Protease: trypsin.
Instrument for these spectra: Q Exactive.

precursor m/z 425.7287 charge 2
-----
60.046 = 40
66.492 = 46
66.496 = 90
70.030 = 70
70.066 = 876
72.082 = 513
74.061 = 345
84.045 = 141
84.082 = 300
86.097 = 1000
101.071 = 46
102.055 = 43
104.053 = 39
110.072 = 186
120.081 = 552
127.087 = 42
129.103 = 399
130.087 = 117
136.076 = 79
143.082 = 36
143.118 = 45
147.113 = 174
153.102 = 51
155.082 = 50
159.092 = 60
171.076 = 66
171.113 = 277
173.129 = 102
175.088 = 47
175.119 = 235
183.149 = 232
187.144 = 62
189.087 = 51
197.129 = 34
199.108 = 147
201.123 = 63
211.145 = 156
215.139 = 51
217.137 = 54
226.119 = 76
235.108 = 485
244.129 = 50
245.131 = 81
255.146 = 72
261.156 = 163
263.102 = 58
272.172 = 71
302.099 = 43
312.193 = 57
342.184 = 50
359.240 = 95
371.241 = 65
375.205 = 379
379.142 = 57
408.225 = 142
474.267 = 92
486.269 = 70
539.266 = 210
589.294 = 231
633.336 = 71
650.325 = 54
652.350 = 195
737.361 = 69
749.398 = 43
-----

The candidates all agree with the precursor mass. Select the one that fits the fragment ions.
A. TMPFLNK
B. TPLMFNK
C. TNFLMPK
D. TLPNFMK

Answer: B
The number of matched b and y ions is 4 for A, 9 for B, 3 for C and 6 for D.

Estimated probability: 99%
Peak assignments: {"147.113": "y1", "261.156": "y2", "408.225": "y3", "539.266": "y4", "652.350": "y5", "749.398": "y6", "375.205": "y6^2", "199.108": "b2", "312.193": "b3", "129.103": "y1-H2O", "130.087": "y1-NH3", "244.129": "y2-NH3", "74.061": "a1", "171.113": "a2", "183.149": "int. PL-CO", "211.145": "int. PL", "217.137": "int. LM-CO", "245.131": "int. LM", "342.184": "int. PLM", "70.066": "immonium P", "84.082": "immonium K-NH3", "86.097": "immonium L/I", "104.053": "immonium M", "120.081": "immonium F"}